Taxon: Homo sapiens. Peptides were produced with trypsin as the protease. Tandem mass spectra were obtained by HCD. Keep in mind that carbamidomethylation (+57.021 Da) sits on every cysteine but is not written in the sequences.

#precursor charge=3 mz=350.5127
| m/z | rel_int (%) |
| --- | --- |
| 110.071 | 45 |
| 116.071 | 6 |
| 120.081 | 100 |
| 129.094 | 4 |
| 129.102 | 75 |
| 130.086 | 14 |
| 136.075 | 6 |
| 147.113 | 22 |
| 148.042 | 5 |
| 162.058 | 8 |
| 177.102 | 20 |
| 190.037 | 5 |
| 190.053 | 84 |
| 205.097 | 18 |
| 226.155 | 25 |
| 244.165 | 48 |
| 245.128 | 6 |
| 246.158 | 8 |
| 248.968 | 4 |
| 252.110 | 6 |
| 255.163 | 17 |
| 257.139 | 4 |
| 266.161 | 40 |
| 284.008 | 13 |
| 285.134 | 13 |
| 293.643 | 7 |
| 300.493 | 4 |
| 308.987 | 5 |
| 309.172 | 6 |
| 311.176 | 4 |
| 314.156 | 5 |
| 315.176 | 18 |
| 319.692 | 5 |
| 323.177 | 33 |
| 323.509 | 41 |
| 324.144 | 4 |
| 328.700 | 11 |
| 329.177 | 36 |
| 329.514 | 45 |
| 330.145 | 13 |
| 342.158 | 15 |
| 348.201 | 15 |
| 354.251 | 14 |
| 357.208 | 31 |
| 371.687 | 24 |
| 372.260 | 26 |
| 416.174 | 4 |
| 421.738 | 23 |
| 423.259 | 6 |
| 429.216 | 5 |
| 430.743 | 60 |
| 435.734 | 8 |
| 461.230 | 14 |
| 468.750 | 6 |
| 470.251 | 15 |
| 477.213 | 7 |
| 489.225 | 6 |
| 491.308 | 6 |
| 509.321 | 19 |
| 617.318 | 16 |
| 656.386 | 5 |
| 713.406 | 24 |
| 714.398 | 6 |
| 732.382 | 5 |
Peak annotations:
ion	m/z
y1	147.11
y2	244.17
y3	372.26
y4	509.32
y4++	255.16
y5	656.39
y5++	328.70
y6	713.41
y6++	357.21
y7++	430.74
b1	190.05
y1-H2O	129.10
y1-NH3	130.09
y2-H2O	226.16
y3-H2O	354.25
y4-H2O	491.31
b3-CH4SO	330.15
b4-CH4SO	477.21
a1	162.06
precursor-CH4SO+++	329.18
int. FG-CO	177.10
int. FG	205.10
int. FH-CO	257.14
int. HK	266.16
int. FH	285.13
int. GFH	342.16
int. GFHK	470.25
int. FGFH	489.23
H immonium	110.07
F immonium	120.08
Candidates, best first:
1) [Acetyl]-M[Oxidation]FGFHKPK: 0.99
Modified residues: acetylation on the N-terminus and oxidation on M1
Mass error: -0.1 ppm
Matched intensity: 69%
Bond coverage: 7 of 7
From protein: SIN3-HDAC complex-associated factor (SINHCAF, Q9NP50)
Protein's organism: Homo sapiens
Neutral mass: 1048.516 Da
Order not fixed by the main ion series: none